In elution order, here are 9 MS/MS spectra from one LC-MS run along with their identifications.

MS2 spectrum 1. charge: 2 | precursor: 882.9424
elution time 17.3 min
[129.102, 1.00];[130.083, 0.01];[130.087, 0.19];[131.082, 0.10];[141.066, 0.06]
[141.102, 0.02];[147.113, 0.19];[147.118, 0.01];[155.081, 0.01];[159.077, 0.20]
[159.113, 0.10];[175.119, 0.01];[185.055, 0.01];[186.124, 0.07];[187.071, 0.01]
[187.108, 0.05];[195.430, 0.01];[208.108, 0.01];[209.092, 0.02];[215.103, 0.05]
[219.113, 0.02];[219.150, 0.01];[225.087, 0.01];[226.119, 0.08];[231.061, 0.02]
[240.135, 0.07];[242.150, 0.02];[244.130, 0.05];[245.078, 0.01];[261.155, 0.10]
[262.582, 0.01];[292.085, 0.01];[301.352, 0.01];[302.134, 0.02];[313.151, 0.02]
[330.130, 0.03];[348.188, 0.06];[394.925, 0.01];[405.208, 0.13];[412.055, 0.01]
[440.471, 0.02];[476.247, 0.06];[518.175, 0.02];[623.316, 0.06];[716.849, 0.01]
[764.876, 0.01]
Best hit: ASVDDEGKLQVFAGSNK
P(correct): 0.90
Calculated monoisotopic mass: 1763.8690 Da
Error: +0.7 ppm
Bonds covered: 7 of 16
Precursor neutral mass: 1763.870 Da
Identified fragments: 129.102 [y1-H2O], 159.077 [b2], 130.087 [y1-NH3], 147.113 [y1], 405.208 [y4], 159.113 [int. SV-CO], 131.082 [a2], 261.155 [y2], 186.124 [int. GK], 240.135 [b3-H2O], 476.247 [y5], 623.316 [y6], 141.066 [b2-H2O], 348.188 [y3], 244.130 [y2-NH3], 215.103 [int. VD], 187.108 [int. SV], 330.130 [int. VDD], 242.150 [int. LQ], 302.134 [int. SVD], 231.061 [int. DD], 219.113 [int. FA], 245.078 [int. DE], 187.071 [int. EG]

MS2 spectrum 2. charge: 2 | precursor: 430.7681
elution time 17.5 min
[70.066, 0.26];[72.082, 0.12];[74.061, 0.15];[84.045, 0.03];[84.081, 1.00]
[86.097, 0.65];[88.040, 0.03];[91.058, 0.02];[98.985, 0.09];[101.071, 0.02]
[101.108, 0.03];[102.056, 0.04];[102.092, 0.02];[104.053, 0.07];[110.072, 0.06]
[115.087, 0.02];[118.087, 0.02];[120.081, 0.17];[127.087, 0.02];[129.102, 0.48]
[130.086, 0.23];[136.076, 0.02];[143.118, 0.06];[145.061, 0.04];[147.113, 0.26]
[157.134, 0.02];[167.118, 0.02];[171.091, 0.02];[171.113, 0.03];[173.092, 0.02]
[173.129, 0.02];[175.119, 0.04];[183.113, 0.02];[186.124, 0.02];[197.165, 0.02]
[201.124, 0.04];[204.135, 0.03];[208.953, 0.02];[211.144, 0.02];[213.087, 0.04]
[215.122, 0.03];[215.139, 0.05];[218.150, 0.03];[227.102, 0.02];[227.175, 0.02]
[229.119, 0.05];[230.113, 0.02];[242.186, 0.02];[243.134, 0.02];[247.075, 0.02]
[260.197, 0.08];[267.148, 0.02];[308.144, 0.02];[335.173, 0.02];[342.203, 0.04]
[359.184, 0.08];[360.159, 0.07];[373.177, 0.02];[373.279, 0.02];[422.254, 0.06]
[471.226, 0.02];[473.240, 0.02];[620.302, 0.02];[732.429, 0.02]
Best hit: KMDLLLK
P(correct): 0.95
Calculated monoisotopic mass: 859.5201 Da
Error: +1.8 ppm
Bonds covered: 4 of 6
Precursor neutral mass: 859.522 Da
Identified fragments: 84.081 [imm(K-NH3)], 86.097 [imm(L/I)], 129.102 [y1-H2O], 147.113 [y1], 130.086 [y1-NH3], 260.197 [y2], 104.053 [imm(M)], 360.159 [int. MDL], 422.254 [parent-NH3^2], 342.203 [int. DLL], 101.108 [a1], 88.040 [imm(D)], 471.226 [b4-NH3], 242.186 [y2-H2O], 473.240 [int. MDLL], 373.279 [y3], 732.429 [y6]

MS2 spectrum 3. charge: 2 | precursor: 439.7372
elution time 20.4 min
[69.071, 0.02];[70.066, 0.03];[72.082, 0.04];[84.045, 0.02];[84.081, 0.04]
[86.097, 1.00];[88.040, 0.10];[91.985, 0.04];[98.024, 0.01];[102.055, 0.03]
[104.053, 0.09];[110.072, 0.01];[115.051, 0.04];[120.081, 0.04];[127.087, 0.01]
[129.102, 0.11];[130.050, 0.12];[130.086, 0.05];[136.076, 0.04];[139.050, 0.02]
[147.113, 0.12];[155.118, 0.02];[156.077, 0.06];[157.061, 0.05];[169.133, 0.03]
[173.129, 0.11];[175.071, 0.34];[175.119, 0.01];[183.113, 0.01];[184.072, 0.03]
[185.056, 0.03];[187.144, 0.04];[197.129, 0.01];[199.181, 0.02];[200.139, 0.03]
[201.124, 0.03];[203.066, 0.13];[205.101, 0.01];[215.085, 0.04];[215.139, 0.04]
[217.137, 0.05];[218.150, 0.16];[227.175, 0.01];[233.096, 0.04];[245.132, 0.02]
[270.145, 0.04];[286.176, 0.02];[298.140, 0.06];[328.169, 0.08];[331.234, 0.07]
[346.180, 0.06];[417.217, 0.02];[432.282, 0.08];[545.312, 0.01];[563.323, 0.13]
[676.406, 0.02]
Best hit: DSIMTLAK
P(correct): 0.99
Calculated monoisotopic mass: 877.4579 Da
Error: +2.2 ppm
Bonds covered: 6 of 7
Source protein: Branched-chain-amino-acid aminotransferase (ilvE, A0A191W0H2)
Residues: 224-231
Precursor neutral mass: 877.460 Da
Identified fragments: 86.097 [imm(L/I)], 175.071 [a2], 218.150 [y2], 563.323 [y5], 203.066 [b2], 147.113 [y1], 129.102 [y1-H2O], 88.040 [a1], 104.053 [imm(M)], 432.282 [y4], 328.169 [int. IMT-H2O], 331.234 [y3], 346.180 [int. IMT], 298.140 [b3-H2O], 217.137 [int. IM-CO], 130.086 [y1-NH3], 84.081 [imm(K-NH3)], 233.096 [int. MT], 187.144 [int. TL-CO], 215.139 [int. TL], 215.085 [int. MT-H2O], 185.056 [b2-H2O], 200.139 [y2-H2O], 201.124 [y2-NH3], 286.176 [int. TLA], 417.217 [int. MTLA], 676.406 [y6], 245.132 [int. IM], 197.129 [int. TL-H2O], 545.312 [y5-H2O], 205.101 [int. MT-CO]

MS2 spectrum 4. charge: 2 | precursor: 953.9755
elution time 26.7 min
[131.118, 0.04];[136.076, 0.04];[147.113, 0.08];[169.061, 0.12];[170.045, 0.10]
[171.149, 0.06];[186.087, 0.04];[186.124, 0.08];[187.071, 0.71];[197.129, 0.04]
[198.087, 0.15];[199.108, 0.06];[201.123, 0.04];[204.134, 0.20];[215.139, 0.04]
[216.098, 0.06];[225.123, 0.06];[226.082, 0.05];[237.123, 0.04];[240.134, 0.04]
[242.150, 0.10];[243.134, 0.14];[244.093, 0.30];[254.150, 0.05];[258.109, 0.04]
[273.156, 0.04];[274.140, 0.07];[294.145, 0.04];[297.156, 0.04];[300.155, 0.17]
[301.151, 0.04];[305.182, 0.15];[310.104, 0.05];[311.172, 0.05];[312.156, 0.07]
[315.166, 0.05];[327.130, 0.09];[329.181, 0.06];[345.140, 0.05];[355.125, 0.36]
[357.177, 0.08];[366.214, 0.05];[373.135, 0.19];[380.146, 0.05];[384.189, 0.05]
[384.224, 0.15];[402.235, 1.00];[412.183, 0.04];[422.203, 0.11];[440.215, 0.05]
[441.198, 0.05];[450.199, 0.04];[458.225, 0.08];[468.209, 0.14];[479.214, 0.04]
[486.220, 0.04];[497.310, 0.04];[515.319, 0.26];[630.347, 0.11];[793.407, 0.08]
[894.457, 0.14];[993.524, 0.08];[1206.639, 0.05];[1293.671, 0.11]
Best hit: EGGELQSGGVVTYDLPTGK
P(correct): 0.99
Calculated monoisotopic mass: 1905.9320 Da
Error: +2.3 ppm
Bonds covered: 15 of 18
Source protein: Type VI secretion system tube protein Hcp (DYL72_00965, A0A191W4A4)
Residues: 153-171
Precursor neutral mass: 1905.936 Da
Identified fragments: 402.235 [y4], 187.071 [b2], 355.125 [b4-H2O], 244.093 [b3], 515.319 [y5], 204.134 [y2], 373.135 [b4], 300.155 [int. GEL], 305.182 [y3], 384.224 [y4-H2O], 468.209 [b5-H2O], 894.457 [y8], 243.134 [int. EL], 169.061 [b2-H2O], 1293.671 [y13], 630.347 [y6], 242.150 [int. LQ], 147.113 [y1], 458.225 [a5], 357.177 [int. GGEL], 186.124 [y2-H2O], 993.524 [y9], 793.407 [y7], 329.181 [int. LQS], 199.108 [int. PT], 216.098 [a3], 225.123 [int. EL-H2O], 380.146 [int. TYD], 311.172 [int. LQS-H2O], 345.140 [a4], 226.082 [b3-H2O], 1206.639 [y12], 136.076 [imm(Y)], 215.139 [int. EL-CO], 479.214 [int. VTYD], 301.151 [int. SGGV], 486.220 [b5], 201.123 [int. VT], 497.310 [y5-H2O]

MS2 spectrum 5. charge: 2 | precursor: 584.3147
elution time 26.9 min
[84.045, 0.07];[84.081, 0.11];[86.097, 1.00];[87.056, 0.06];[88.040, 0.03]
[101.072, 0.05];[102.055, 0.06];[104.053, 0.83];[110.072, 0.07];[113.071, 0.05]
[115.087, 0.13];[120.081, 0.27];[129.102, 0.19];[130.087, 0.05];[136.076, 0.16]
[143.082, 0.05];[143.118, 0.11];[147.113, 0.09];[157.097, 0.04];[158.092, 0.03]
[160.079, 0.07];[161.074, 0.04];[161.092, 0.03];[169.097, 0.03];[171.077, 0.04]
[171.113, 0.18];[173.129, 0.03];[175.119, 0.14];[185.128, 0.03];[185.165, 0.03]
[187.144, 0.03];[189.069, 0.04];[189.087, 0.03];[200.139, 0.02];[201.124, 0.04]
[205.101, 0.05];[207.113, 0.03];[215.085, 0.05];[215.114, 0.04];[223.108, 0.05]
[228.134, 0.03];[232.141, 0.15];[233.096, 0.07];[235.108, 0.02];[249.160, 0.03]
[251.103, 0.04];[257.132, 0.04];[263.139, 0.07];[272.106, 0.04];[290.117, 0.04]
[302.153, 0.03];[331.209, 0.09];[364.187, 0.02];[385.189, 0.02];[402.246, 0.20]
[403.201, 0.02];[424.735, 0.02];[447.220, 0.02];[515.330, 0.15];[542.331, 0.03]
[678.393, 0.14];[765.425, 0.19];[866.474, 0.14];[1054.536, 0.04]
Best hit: LGMTSYLAVGR
P(correct): 0.99
Calculated monoisotopic mass: 1166.6118 Da
Error: +2.6 ppm
Bonds covered: 10 of 10
Source protein: Probable cytosol aminopeptidase (pepA, A0A191W6A9)
Residues: 230-240
Precursor neutral mass: 1166.615 Da
Identified fragments: 86.097 [imm(L/I)], 104.053 [imm(M)], 402.246 [y4], 765.425 [y7], 129.102 [int. VG-CO], 171.113 [b2], 136.076 [imm(Y)], 515.330 [y5], 232.141 [y2], 866.474 [y8], 175.119 [y1], 678.393 [y6], 143.118 [a2], 331.209 [y3], 233.096 [int. MT], 205.101 [int. MT-CO], 223.108 [int. SY-CO], 215.085 [int. MT-H2O], 157.097 [int. VG], 215.114 [y2-NH3], 290.117 [int. GMT], 1054.536 [y10], 171.077 [int. TS-H2O], 161.074 [int. GM-CO], 189.069 [int. GM], 251.103 [int. SY], 272.106 [int. GMT-H2O], 302.153 [b3], 158.092 [y1-NH3], 228.134 [int. AVG], 161.092 [int. TS-CO], 189.087 [int. TS], 185.128 [int. LA], 385.189 [b4-H2O], 403.201 [b4], 364.187 [int. SYL], 424.735 [y8-H2O^2]

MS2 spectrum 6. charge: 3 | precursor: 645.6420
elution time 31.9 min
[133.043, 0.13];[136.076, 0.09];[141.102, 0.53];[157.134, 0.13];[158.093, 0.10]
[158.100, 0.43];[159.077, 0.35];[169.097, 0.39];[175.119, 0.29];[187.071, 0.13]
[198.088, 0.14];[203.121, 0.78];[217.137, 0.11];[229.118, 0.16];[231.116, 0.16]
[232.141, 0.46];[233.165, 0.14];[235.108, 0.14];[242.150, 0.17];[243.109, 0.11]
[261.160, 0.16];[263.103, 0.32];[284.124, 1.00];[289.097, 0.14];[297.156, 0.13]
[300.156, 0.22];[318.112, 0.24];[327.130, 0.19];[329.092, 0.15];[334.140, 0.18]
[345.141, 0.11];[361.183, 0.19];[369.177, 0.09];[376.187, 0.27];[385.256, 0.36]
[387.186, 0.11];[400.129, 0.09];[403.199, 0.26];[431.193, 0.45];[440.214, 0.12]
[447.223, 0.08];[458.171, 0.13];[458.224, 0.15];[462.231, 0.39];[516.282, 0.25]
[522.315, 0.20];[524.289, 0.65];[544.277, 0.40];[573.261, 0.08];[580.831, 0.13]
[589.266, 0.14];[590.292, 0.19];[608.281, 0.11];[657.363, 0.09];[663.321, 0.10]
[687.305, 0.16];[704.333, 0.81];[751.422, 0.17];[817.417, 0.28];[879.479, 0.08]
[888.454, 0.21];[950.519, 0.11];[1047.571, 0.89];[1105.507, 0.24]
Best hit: SAIDAMLQGC[Carbamidomethyl]AINQTEGR
P(correct): 0.99
Calculated monoisotopic mass: 1933.8986 Da
Error: +2.9 ppm
Bonds covered: 13 of 17
Source protein: Glucose-6-phosphate isomerase (pgi, A0AAW4B3J3)
Residues: 78-95
Precursor neutral mass: 1933.904 Da
Identified fragments: 704.333 [y6], 232.141 [y2], 431.193 [int. IDAM], 462.231 [y4], 159.077 [b2], 175.119 [y1], 817.417 [y7], 318.112 [int. DAM], 1105.507 [y10], 300.156 [int. AID], 888.454 [y8], 590.292 [y5], 361.183 [y3], 687.305 [y6-NH3], 458.224 [b5], 589.266 [b6], 289.097 [int. GC[Carbamidomethyl]A], 133.043 [imm(C(cam))], 440.214 [b5-H2O], 608.281 [y11-H2O^2], 387.186 [b4], 158.093 [y1-NH3], 369.177 [b4-H2O], 573.261 [y5-NH3]
Likely also present: MVPADFLIPAQTQHPIR, charge 3, m/z 645.35; its peaks: 231.116 [b2], 385.256 [y3], 522.315 [y4], 751.422 [y6], 879.479 [y7], 950.519 [y8], 1047.571 [y9]

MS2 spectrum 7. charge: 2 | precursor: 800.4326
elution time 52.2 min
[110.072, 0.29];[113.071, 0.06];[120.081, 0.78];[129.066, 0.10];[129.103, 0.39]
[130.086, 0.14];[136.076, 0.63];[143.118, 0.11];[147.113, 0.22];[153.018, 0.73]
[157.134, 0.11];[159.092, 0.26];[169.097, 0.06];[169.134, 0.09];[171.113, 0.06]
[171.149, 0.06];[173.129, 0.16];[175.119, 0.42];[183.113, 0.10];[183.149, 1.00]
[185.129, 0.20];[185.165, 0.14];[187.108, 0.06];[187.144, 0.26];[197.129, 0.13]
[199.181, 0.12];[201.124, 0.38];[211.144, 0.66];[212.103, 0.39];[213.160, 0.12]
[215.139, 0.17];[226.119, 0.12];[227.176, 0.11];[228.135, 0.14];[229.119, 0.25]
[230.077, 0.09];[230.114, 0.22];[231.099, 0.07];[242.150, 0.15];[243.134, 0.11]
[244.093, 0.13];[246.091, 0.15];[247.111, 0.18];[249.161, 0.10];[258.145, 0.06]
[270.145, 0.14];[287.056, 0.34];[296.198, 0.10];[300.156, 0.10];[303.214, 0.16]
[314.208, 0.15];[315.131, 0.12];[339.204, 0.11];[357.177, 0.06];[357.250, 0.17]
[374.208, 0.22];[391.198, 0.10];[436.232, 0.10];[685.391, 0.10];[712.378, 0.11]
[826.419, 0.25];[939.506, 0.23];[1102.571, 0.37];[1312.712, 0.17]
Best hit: SSLPIYLNYLFNR
P(correct): 0.90
Next best: SLSPIYLNYLFNR [0.05]
Two adjacent residues could be the other way round.
Calculated monoisotopic mass: 1598.8457 Da
Error: +3.1 ppm
Bonds covered: 7 of 12
Precursor neutral mass: 1598.851 Da
Identified fragments under the best match: 120.081 [imm(F)], 136.076 [imm(Y)], 175.119 [y1], 1102.571 [y8], 826.419 [y6], 939.506 [y7], 374.208 [int. PIY], 1312.712 [y10], 270.145 [b3-H2O], 712.378 [y5], 436.232 [y3], 391.198 [int. YLN]

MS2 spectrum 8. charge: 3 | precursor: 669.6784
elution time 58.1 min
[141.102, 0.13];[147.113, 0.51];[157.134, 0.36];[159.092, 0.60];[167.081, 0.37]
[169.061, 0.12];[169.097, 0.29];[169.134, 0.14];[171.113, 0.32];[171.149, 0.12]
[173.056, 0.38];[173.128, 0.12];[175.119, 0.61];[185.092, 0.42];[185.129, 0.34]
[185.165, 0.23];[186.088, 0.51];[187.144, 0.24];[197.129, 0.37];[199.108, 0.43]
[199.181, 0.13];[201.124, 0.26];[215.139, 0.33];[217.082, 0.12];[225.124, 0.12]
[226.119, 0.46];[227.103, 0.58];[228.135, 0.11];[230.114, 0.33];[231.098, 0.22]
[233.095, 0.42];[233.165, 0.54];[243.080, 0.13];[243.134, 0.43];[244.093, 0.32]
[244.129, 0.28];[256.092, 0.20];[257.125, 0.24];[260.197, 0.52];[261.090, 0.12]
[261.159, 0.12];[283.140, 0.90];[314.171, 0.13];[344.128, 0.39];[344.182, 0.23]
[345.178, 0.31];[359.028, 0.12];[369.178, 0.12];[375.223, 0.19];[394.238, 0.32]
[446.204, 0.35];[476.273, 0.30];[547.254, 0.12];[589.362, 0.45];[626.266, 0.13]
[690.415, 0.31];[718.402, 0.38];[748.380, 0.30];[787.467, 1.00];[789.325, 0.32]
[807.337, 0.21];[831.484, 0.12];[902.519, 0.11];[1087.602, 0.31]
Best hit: EMTPANYIGQAIELTDKL
P(correct): 0.99
Calculated monoisotopic mass: 2006.0030 Da
Error: +5.1 ppm
Bonds covered: 10 of 17
Precursor neutral mass: 2006.013 Da
Identified fragments: 283.140 [int. PAN], 260.197 [y2], 589.362 [y5], 233.095 [a2], 344.128 [b3-H2O], 718.402 [y6], 446.204 [int. PANY], 789.325 [b7-H2O], 1087.602 [y10], 345.178 [int. TDK], 476.273 [y4], 257.125 [int. GQA], 344.182 [int. ELT], 807.337 [b7], 375.223 [y3], 243.080 [b2-H2O], 626.266 [b6-H2O], 314.171 [int. AIE], 831.484 [y7], 261.090 [b2], 902.519 [y8]

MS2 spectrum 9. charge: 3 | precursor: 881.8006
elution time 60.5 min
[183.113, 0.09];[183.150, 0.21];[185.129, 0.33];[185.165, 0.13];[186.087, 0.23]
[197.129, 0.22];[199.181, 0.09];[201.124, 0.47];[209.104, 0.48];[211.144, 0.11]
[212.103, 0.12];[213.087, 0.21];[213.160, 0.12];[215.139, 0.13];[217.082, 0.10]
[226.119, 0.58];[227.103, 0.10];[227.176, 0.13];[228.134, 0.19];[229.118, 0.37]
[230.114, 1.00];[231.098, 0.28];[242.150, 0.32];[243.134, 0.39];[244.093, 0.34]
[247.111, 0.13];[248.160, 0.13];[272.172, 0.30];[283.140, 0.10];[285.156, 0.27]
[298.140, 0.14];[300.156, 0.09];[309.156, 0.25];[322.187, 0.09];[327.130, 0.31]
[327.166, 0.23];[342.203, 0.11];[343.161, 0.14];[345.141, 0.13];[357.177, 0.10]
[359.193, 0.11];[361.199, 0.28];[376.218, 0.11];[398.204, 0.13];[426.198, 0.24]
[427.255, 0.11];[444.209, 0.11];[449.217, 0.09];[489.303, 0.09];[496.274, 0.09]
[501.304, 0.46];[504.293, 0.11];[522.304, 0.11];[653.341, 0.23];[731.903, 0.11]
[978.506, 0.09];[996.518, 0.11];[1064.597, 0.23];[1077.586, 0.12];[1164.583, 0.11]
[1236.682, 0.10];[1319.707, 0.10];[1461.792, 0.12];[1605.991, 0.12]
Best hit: AHLSLMLETWPQTASLFDLLQTK
P(correct): 0.99
Calculated monoisotopic mass: 2642.3778 Da
Error: +0.8 ppm
Bonds covered: 11 of 22
Precursor neutral mass: 2642.380 Da
Identified fragments: 209.104 [b2], 1064.597 [y9], 653.341 [b6], 248.160 [y2], 1461.792 [y13], 996.518 [b9], 504.293 [b5-H2O], 376.218 [y3], 522.304 [b5], 1164.583 [b10-H2O], 359.193 [y3-NH3], 1236.682 [y11], 489.303 [y4], 322.187 [b3], 978.506 [b9-H2O]

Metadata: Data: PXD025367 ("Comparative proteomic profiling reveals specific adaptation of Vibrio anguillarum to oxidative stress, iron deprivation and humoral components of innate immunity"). The sample is from Vibrio anguillarum. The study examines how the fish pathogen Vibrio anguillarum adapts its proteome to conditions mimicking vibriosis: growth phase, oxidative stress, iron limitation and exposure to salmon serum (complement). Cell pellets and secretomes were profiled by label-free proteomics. Digestion: trypsin. Acquired on Q Exactive with HCD.